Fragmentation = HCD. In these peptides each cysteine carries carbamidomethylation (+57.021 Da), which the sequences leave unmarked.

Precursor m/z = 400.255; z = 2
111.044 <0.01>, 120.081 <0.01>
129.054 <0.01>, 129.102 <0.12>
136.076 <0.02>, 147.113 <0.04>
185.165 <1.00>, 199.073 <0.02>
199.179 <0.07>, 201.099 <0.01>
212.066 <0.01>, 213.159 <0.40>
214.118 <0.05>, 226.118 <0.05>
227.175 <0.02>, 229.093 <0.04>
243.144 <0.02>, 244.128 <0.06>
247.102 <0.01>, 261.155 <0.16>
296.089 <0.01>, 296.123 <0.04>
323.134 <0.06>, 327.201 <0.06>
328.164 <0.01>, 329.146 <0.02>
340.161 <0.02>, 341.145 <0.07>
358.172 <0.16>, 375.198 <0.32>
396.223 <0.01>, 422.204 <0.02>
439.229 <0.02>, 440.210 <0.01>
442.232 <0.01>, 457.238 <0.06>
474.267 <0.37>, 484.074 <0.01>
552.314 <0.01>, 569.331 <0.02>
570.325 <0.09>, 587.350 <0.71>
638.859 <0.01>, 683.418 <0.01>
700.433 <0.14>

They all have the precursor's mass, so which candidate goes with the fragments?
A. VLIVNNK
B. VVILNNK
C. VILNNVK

Candidate A. Totals of matched b and y ions: 7 for A, 4 for B and 5 for C.

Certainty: 99%
Annotation: 129.102 [y1-18], 147.113 [y1], 185.165 [a2], 199.179 [internal LI-28], 201.099 [internal NN-28], 213.159 [b2], 214.118 [internal VN], 227.175 [internal LI], 229.093 [internal NN], 243.144 [y2-18], 244.128 [y2-17], 261.155 [y2], 327.201 [internal IVN], 328.164 [internal VNN], 358.172 [y3-17], 375.198 [y3], 457.238 [y4-17], 474.267 [y4], 570.325 [y5-17], 587.350 [y5], 700.433 [y6]